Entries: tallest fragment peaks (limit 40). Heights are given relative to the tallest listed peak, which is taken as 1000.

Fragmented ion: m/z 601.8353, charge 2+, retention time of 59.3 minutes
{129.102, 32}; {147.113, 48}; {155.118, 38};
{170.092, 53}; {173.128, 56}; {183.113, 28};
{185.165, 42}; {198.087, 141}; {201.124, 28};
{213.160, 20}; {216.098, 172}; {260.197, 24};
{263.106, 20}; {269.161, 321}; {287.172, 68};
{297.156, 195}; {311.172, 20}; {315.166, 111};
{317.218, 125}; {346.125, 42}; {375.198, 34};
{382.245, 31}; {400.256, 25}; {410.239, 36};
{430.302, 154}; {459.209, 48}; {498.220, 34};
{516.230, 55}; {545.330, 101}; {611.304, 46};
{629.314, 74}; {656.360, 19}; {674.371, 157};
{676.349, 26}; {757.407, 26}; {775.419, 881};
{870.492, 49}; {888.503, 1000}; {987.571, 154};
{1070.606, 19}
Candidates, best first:
* GGTVITEDLGLK, very high, 99%
Modifications: none
Cleavages seen: 9 of 11
Measured neutral mass: 1201.656 Da
Peptide ends: one end was not made by the enzyme
Order not fixed by the main ion series: G1-T3
Assignments: 129.102 is y1-H2O | 147.113 is y1 | 173.128 is internal-TV-CO | 183.113 is internal-TV-H2O | 185.165 is internal-VI-CO | 198.087 is b3-H2O | 201.124 is internal-TV | 213.160 is internal-VI | 216.098 is b3 | 260.197 is y2 | 287.172 is a4 | 297.156 is b4-H2O | 315.166 is b4 | 317.218 is y3 | 346.125 is internal-TED | 410.239 is b5-H2O | 430.302 is y4 | 459.209 is internal-ITED | 545.330 is y5 | 656.360 is y6-H2O | 674.371 is y6 | 757.407 is y7-H2O | 775.419 is y7 | 870.492 is y8-H2O | 888.503 is y8 | 987.571 is y9 | 1070.606 is y10-H2O

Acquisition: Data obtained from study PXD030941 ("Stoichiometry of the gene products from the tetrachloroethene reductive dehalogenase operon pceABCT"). Enzyme used for proteolysis: trypsin. The mass spectrometer was Orbitrap Exploris 480.